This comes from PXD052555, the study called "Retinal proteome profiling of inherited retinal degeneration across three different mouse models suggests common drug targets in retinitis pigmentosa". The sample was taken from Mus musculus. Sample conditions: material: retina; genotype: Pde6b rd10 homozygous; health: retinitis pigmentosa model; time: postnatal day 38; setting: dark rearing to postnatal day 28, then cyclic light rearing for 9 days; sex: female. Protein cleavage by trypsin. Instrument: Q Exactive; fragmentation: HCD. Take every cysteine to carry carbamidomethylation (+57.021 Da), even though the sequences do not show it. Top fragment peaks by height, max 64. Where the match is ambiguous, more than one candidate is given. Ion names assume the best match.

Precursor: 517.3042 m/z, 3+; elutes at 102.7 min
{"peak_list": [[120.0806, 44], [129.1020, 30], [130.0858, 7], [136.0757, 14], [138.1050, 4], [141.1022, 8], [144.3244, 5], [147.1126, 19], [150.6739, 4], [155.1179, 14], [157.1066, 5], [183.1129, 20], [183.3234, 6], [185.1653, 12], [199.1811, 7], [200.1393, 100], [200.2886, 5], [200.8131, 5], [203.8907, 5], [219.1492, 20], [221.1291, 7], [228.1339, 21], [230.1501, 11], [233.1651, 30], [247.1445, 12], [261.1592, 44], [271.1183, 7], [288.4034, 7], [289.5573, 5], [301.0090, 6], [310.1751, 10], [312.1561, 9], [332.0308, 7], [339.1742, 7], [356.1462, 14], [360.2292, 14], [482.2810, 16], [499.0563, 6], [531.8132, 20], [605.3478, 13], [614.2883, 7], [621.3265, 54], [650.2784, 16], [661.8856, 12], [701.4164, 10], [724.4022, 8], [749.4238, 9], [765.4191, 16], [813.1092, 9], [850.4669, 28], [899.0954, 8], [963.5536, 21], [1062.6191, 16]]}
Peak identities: 120.0806 [Imm-F]; 129.1020 [y1-18]; 130.0858 [y1-17]; 136.0757 [Imm-Y]; 147.1126 [y1]; 200.1393 [a2]; 219.1492 [int. FV-28]; 228.1339 [b2]; 230.1501 [int. TK]; 233.1651 [int. LF-28]; 247.1445 [int. FV]; 261.1592 [int. LF]; 310.1751 [y2]; 312.1561 [int. PDV]; 360.2292 [int. LFV]; 482.2810 [y8^2+]; 531.8132 [y9^2+]; 605.3478 [y10^2+]; 621.3265 [y5]; 661.8856 [y11^2+]; 749.4238 [y6]; 850.4669 [y7]; 963.5536 [y8]; 1062.6191 [y9]
Putative peptide: NILFVITKPDVYK - 99%
Molecular formula: C75H120N16O19 | Bonds covered: 9 of 12 | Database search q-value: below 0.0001 | Source protein: Nascent polypeptide-associated complex subunit alpha (Naca, Q60817) | Location: 101-113 | Species: Mus musculus | Measured neutral mass: 1548.891 Da